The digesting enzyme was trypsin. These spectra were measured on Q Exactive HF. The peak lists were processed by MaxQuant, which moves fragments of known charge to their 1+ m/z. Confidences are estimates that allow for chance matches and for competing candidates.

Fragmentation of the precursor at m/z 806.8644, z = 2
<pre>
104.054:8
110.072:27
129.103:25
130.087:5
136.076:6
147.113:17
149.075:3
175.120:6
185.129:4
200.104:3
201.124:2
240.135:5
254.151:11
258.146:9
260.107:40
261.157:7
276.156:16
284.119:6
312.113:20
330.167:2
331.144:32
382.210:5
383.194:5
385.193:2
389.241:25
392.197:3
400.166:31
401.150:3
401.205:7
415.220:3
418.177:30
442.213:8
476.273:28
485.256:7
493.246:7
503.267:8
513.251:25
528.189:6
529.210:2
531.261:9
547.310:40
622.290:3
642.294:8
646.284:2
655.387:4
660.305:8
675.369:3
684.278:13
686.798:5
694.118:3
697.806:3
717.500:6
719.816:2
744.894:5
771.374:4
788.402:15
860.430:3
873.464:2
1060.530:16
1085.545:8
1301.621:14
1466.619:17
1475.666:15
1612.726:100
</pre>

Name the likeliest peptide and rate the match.
HC(+71.04)SEPDRPNEMVK
Match confidence: 90%
Other contenders: nothing close

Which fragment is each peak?
147.113 -> y1, 873.464 -> y7, 1085.545 -> y9, 1301.621 -> y11, 1475.666 -> y12, 312.113 -> b2, 528.189 -> b4, 684.278 -> b11++, 1466.619 -> b12, 129.103 -> y1-H2O, 130.087 -> y1-NH3, 284.119 -> a2, 1612.726 -> parent, 104.054 -> M immonium, 110.072 -> H immonium

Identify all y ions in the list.
y1, y7, y9, y11 and y12.

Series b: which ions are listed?
b2, b4, b11 and b12.

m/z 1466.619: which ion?
At m/z 1466.619 the ion is b12, which denotes the first 12 residues (HCSEPDRPNEMV), charge 1+.

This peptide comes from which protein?
Putative gag-pol protein (gag-pol, A0A346I7J8), residues 971 to 983 (other genes whose proteins hold it: 5).